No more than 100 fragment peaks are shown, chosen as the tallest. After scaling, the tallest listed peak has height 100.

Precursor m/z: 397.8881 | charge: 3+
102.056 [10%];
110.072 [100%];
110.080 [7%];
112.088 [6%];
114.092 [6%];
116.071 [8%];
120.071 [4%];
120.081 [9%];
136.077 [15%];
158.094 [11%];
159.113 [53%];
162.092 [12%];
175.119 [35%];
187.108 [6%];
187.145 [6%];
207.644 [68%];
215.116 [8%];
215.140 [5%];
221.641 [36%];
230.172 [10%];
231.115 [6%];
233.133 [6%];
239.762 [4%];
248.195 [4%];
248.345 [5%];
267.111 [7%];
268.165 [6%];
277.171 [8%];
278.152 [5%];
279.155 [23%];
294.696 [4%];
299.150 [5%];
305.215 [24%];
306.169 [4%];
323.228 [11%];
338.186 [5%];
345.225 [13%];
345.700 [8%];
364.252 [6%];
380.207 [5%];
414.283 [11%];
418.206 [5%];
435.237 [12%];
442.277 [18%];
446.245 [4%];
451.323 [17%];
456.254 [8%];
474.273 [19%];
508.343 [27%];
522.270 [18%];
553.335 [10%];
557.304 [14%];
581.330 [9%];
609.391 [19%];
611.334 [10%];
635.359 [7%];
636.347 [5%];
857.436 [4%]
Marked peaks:
y1: 175.12
y2: 338.19
y3: 435.24
y4: 522.27
y5: 635.36
b1: 442.28
b1++: 221.64
b2: 557.30
b2++: 279.16
y1-NH3: 158.09
y3-NH3: 418.21
a1: 414.28
imm H: 110.07
imm R-NH3: 112.09
imm Y: 136.08
intact tag: 305.22
Proposed peptides: {"[TMTpro]-HDLSPYR": 0.98}
Theoretical neutral mass: 1190.6369 Da
Intensity explained: 43%
Cleavages seen: 6 of 6
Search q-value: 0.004
Source protein: Cell cycle and apoptosis regulator protein 2 (Ccar2, Q8VDP4)
Organism: Mus musculus
Residues whose order the peaks leave open: none

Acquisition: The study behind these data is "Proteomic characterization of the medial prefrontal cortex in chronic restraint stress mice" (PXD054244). The sample was sourced from Mus musculus. Enzyme used for proteolysis: trypsin. Note that the instrument was Orbitrap Fusion Lumos.